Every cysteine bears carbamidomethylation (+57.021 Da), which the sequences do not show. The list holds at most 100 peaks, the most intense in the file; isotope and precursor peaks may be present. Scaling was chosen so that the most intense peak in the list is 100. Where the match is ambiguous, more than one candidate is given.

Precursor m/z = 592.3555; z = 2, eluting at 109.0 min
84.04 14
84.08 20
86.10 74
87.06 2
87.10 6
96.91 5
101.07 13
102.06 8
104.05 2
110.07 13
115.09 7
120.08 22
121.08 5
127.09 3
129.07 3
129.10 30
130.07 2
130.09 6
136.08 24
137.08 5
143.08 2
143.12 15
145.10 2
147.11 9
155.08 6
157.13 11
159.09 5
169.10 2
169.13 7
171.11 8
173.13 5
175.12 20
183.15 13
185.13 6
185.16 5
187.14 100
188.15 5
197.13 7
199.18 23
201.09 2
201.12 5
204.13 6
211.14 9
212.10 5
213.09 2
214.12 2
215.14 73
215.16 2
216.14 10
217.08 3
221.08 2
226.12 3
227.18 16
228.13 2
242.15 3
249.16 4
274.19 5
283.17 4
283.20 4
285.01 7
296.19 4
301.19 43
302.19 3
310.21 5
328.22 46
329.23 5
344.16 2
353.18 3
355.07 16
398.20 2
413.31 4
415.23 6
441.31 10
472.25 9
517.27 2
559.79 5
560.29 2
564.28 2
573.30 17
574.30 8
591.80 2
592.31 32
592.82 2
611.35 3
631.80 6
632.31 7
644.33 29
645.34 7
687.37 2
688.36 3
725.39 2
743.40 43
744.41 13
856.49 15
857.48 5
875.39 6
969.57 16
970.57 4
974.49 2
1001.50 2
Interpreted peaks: 147.11 (y1 +K) | 204.13 (y2 +G) | 301.19 (y3 +P) | 415.23 (y4 +N) | 472.25 (y5 +G) | 573.30 (y6 +T) | 644.33 (y7 +A) | 743.40 (y8 +V) | 856.49 (y9 +I) | 969.57 (y10 +L) | 215.14 (b2 +TI) | 328.22 (b3 +L) | 441.31 (b4 +I) | 129.10 (y1-H2O) | 130.09 (y1-NH3) | 283.17 (y3-H2O) | 398.20 (y4-NH3) | 725.39 (y8-H2O) | 197.13 (b2-H2O) | 310.21 (b3-H2O) | 187.14 (a2) | 413.31 (a4) | 127.09 (int(PG-CO)) | 143.12 (int(VA-CO)) | 155.08 (int(PG)) | 171.11 (int(VA)) | 199.18 (int(IL-CO)) | 212.10 (int(NP)) | 227.18 (int(IL)) | 344.16 (int(ATGN)) | 84.08 (K-NH3 immonium) | 86.10 (L/I immonium) | 87.06 (N immonium) | 87.10 (L/I immonium+i) | 188.15 (a2+i) | 216.14 (b2+i) | 302.19 (y3+i) | 329.23 (b3+i) | 574.30 (y6+i) | 645.34 (y7+i) | 744.41 (y8+i) | 970.57 (y10+i)
Rank 1: TILIVATGNPGK
Probability correct: 0.99
Modified residues: none
Intensity explained: 66%
Backbone bonds with an ion: 10 of 11

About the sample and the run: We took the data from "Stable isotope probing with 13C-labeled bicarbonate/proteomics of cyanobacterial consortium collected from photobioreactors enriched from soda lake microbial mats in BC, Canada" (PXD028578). The sample: organism: cyanobacterial consortium (Candidatus Phormidium alkaliphilum with heterotrophic bacteria); material: cell pellet; treatment: 13C-bicarbonate (2% 13C); setting: stirred photobioreactor, 16:8 h light:dark. The peptides come from proteins digested with trypsin. Fragmentation: HCD; instrument: Q Exactive.